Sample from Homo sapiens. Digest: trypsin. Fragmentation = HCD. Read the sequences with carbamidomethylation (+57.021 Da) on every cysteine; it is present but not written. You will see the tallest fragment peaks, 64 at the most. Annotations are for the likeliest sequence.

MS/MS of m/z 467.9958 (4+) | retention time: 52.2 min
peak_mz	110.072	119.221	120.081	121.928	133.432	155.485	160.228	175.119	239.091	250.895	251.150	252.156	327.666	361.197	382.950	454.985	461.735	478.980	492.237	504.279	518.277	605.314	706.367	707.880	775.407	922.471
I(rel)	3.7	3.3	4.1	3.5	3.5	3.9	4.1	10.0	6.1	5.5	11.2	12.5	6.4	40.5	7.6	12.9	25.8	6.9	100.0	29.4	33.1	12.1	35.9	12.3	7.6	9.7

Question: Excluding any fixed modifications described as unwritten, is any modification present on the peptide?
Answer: No.

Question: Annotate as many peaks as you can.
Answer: 175.119: y1, 361.197: y2, 492.237: y3, 605.314: y4, 706.367: y5, 251.150: b2, 922.471: b8, 461.735: b8^2, 518.277: b9^2, 110.072: immonium H

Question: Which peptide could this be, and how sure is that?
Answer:
- HLKDLEEGIQTLMWR [0.99]

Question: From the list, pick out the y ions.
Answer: y1, y2, y3, y4 and y5.